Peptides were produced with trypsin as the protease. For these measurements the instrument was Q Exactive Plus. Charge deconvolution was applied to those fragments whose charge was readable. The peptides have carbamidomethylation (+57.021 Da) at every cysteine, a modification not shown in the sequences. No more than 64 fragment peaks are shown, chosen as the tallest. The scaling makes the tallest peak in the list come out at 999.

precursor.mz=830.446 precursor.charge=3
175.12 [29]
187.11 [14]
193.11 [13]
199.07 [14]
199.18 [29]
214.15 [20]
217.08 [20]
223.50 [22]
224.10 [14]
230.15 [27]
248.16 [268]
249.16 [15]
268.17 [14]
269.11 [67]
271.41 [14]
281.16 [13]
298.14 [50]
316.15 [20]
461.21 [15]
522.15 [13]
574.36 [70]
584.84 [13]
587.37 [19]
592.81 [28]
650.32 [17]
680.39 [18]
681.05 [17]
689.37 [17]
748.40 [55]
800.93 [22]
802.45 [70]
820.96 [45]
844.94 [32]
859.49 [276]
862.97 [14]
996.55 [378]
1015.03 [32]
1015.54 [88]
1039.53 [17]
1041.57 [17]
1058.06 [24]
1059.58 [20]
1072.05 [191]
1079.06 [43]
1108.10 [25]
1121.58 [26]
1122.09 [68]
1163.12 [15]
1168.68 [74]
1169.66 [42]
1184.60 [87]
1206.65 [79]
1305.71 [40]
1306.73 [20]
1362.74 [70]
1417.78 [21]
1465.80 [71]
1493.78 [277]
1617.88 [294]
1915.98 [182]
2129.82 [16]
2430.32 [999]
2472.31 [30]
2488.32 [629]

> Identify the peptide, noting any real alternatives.
ESVYIRPLTFVGMHGIDLNVTK
Reliability: almost certain, 99%
Close rivals: none in contention

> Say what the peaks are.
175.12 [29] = n/a
187.11 [14] = int(SV)
193.11 [13] = n/a
199.07 [14] = b2-H2O
199.18 [29] = n/a
214.15 [20] = n/a
217.08 [20] = b2
223.50 [22] = n/a
224.10 [14] = n/a
230.15 [27] = y2-H2O
248.16 [268] = y2
249.16 [15] = n/a
268.17 [14] = n/a
269.11 [67] = int(MH)
271.41 [14] = n/a
281.16 [13] = n/a
298.14 [50] = b3-H2O
316.15 [20] = b3
461.21 [15] = b4-H2O
522.15 [13] = n/a
574.36 [70] = y5
584.84 [13] = n/a
587.37 [19] = n/a
592.81 [28] = y11^2
650.32 [17] = n/a
680.39 [18] = n/a
681.05 [17] = n/a
689.37 [17] = y6
748.40 [55] = b6
800.93 [22] = n/a
802.45 [70] = n/a
820.96 [45] = n/a
844.94 [32] = n/a
859.49 [276] = y8
862.97 [14] = n/a
996.55 [378] = y9
1015.03 [32] = b18^2
1015.54 [88] = n/a
1039.53 [17] = n/a
1041.57 [17] = b9-H2O
1058.06 [24] = n/a
1059.58 [20] = b9
1072.05 [191] = b19^2
1079.06 [43] = n/a
1108.10 [25] = n/a
1121.58 [26] = b20^2
1122.09 [68] = n/a
1163.12 [15] = b21-H2O^2
1168.68 [74] = n/a
1169.66 [42] = n/a
1184.60 [87] = y11
1206.65 [79] = b10
1305.71 [40] = b11
1306.73 [20] = n/a
1362.74 [70] = b12
1417.78 [21] = n/a
1465.80 [71] = n/a
1493.78 [277] = b13
1617.88 [294] = n/a
1915.98 [182] = b17
2129.82 [16] = n/a
2430.32 [999] = n/a
2472.31 [30] = n/a
2488.32 [629] = n/a